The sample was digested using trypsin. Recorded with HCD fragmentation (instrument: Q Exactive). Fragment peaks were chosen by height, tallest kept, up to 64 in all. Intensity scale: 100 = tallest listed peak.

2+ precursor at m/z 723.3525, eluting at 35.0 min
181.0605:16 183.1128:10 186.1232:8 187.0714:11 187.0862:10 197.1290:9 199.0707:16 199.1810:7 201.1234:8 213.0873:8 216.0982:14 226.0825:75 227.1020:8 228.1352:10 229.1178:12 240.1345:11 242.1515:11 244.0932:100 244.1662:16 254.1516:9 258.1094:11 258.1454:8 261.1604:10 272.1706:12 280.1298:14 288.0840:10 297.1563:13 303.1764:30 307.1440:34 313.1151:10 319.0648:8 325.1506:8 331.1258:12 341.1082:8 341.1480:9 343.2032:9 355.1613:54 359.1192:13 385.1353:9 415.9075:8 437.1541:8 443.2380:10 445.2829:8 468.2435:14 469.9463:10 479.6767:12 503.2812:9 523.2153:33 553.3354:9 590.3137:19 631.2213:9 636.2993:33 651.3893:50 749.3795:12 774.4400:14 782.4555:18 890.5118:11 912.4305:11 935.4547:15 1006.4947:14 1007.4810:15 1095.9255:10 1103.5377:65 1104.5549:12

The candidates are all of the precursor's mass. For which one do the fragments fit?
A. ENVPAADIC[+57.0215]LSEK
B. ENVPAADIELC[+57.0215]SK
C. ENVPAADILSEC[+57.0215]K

ENVPAADILSEC[+57.0215]K (C). Matched b and y ions by option: 6 for A, 6 for B and 8 for C.

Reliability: almost certain, 99%
What each peak is:
b2	244.0932
b2-18	226.0825
y10	1103.5377
PAAD internal	355.1613
y2	307.1440
y4	523.2153
y5	636.2993
y8	935.4547
y9	1006.4947
PAADI internal	468.2435
a2	216.0982
y6	749.3795
AAD internal	258.1094
PAA internal	240.1345
b3-18	325.1506